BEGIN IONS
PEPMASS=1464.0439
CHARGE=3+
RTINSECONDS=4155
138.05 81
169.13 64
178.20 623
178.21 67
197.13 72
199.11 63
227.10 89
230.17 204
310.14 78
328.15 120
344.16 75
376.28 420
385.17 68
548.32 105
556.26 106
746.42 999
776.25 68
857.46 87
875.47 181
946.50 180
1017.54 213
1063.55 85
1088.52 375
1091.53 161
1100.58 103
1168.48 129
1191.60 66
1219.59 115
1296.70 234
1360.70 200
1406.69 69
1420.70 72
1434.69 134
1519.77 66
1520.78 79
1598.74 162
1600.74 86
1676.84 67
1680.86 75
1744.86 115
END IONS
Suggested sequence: DLESLRDYVQSQLQGSEAAPETVEPSEAPVM(ox)AAEPTGDK(tmt)
Reliability: good
Modified residues: oxidation on M31 and a TMT 6/10/11-plex tag on K39
Calculated monoisotopic mass: 4389.1009 Da
Precursor error: +2.0 ppm
Bond coverage: 11 of 38
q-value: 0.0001
Source protein: Thioredoxin domain-containing protein 5 (Txndc5, Q91W90)
Protein positions: 268-306
Observed mass: 4389.110 Da
Stretches of unproven order: D1-V9, S11-Q12, L13-E24, P25-A28, P29-M31, P35-T36, G37-D38
Fragment matches: y5 at 746.42, y1 at 376.28, y11-64 at 1296.70, y8 at 1017.54, whole tag at 230.17, y11 at 1360.70, y6 at 875.47, y7 at 946.50, b9 at 1091.53, b12 at 1434.69, internal-PET at 328.15, b10 at 1219.59, y15 at 1744.86, internal-PETVE at 556.26, y3 at 548.32, y9-64 at 1100.58, internal-PE at 227.10, y6-18 at 857.46, internal-PET-18 at 310.14, y15-64 at 1680.86, internal-PVM(ox) at 344.16, internal-PV at 197.13, a12 at 1406.69, internal-PSEA at 385.17, a10 at 1191.60, internal-PV-28 at 169.13, internal-PT at 199.11

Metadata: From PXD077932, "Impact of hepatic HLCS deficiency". The sample is from Mus musculus. Conditions of this sample: run type: fraction series; material: liver; genotype: Hlcs floxed; time: 24 h fasted; tmt mix: eGFP-injected control and iCre-injected Hlcs liver knockout; fraction: 16. Protein digestion was performed with trypsin. Spectra were recorded on Orbitrap Fusion Lumos using HCD fragmentation.